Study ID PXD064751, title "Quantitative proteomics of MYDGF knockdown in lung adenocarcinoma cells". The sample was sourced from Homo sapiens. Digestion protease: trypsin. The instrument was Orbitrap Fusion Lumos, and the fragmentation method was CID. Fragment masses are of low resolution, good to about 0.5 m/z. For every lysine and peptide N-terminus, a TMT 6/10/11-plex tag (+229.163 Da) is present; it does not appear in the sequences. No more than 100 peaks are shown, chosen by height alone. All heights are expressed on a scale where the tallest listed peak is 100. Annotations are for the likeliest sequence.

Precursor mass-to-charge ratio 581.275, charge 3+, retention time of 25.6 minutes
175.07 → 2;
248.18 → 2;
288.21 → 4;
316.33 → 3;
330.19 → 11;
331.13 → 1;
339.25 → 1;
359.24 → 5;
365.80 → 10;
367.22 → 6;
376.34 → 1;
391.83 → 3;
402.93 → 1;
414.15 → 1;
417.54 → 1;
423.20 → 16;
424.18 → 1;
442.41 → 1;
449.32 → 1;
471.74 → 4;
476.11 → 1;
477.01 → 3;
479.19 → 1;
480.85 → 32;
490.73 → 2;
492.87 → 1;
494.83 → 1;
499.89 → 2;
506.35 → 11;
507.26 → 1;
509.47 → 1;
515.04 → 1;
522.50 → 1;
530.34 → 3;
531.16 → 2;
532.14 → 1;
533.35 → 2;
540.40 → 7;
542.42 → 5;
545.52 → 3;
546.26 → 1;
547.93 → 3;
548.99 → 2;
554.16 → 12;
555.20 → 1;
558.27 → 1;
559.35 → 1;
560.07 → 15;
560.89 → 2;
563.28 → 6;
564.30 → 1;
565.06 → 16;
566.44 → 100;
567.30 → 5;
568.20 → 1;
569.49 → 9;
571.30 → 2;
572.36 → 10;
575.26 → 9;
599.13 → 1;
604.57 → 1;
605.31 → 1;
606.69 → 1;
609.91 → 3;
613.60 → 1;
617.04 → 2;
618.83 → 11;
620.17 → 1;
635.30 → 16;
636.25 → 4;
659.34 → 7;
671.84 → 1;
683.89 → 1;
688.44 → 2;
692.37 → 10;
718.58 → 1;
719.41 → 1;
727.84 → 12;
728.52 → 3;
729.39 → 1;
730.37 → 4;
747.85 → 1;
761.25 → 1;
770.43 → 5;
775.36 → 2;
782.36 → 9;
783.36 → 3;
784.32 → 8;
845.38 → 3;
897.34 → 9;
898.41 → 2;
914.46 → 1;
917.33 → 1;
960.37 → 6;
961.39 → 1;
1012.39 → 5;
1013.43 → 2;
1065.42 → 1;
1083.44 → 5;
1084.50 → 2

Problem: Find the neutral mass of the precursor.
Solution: 1740.803 Da, i.e. (m/z − 1.00728) × 3.

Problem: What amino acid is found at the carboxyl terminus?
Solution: Residue: arginine (R).

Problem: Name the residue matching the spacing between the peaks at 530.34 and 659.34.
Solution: The match is glutamate (E): gap 129.00, residue mass 129.04.

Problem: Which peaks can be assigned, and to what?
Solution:
| m/z | ion |
|---|---|
| 175.07 | y1 |
| 288.21 | y2 |
| 359.24 | y3 |
| 506.35 | y4 |
| 635.30 | y5 |
| 782.36 | y6 |
| 391.83 | y6 2+ |
| 897.34 | y7 |
| 1012.39 | y8 |
| 1083.44 | y9 |
| 542.42 | y9 2+ |
| 367.22 | b1 |
| 530.34 | b2 |
| 659.34 | b3 |
| 330.19 | b3 2+ |
| 730.37 | b4 |
| 365.80 | b4 2+ |
| 845.38 | b5 |
| 423.20 | b5 2+ |
| 960.37 | b6 |
| 480.85 | b6 2+ |
| 554.16 | b7 2+ |
| 618.83 | b8 2+ |
| 692.37 | b9 2+ |
| 727.84 | b10 2+ |
| 784.32 | b11 2+ |
| 533.35 | y9-H2O 2+ |
| 471.74 | b6-H2O 2+ |
| 609.91 | b8-H2O 2+ |
| 775.36 | b11-H2O 2+ |
| 575.26 | precursor-H2O 3+ |
| 507.26 | y4 isotope |
| 636.25 | y5 isotope |
| 783.36 | y6 isotope |
| 898.41 | y7 isotope |
| 961.39 | b6 isotope |
| 1013.43 | y8 isotope |
| 1084.50 | y9 isotope |

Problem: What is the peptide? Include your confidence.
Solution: HYEADDFEM(+15.99)AIR 0.99

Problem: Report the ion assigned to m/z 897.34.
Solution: Assignment for m/z 897.34: y7, i.e. the last 7 residues (DFEMAIR), charge 1+.

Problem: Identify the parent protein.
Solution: Prolyl 3-hydroxylase 2 (P3H2, Q8IVL5), residues 220 to 231.